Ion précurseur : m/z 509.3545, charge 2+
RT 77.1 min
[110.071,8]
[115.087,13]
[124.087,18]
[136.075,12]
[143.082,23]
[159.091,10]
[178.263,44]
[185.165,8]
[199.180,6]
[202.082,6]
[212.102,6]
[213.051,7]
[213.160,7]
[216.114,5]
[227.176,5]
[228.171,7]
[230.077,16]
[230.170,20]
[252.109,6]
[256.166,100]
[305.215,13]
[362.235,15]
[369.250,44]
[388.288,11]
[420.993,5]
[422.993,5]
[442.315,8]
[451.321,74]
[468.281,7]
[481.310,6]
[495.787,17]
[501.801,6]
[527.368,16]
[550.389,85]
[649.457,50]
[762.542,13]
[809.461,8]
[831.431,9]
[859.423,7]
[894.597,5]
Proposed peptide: IAAIVVK(+304.21)
Chance of being right: 90%
Modified residues: a TMTpro tag on K7
Monoisotopic mass: 1016.6919 Da
Share of listed intensity explained: 60%
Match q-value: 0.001
Assigned peaks:
[110.071,8] <unknown>
[115.087,13] <internal AA-CO>
[124.087,18] <unknown>
[136.075,12] <unknown>
[143.082,23] <internal AA>
[159.091,10] <unknown>
[178.263,44] <unknown>
[185.165,8] <internal IV-CO>
[199.180,6] <unknown>
[202.082,6] <unknown>
[212.102,6] <unknown>
[213.051,7] <unknown>
[213.160,7] <internal IV>
[216.114,5] <unknown>
[227.176,5] <unknown>
[228.171,7] <a3>
[230.077,16] <unknown>
[230.170,20] <unknown>
[252.109,6] <unknown>
[256.166,100] <b3>
[305.215,13] <intact tag>
[362.235,15] <unknown>
[369.250,44] <b4>
[388.288,11] <unknown>
[420.993,5] <unknown>
[422.993,5] <unknown>
[442.315,8] <unknown>
[451.321,74] <y1>
[468.281,7] <unknown>
[481.310,6] <unknown>
[495.787,17] <unknown>
[501.801,6] <unknown>
[527.368,16] <unknown>
[550.389,85] <y2>
[649.457,50] <y3>
[762.542,13] <y4>
[809.461,8] <unknown>
[831.431,9] <unknown>
[859.423,7] <unknown>
[894.597,5] <unknown>

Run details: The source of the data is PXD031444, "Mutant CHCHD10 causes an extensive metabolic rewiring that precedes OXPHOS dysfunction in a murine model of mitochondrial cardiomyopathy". Source species: Mus musculus. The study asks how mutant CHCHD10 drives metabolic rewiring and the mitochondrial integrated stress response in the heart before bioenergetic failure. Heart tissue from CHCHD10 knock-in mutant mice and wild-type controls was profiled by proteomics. Conditions of this sample: material: heart. Protease: trypsin. Run on Orbitrap Fusion Lumos, fragmented with HCD.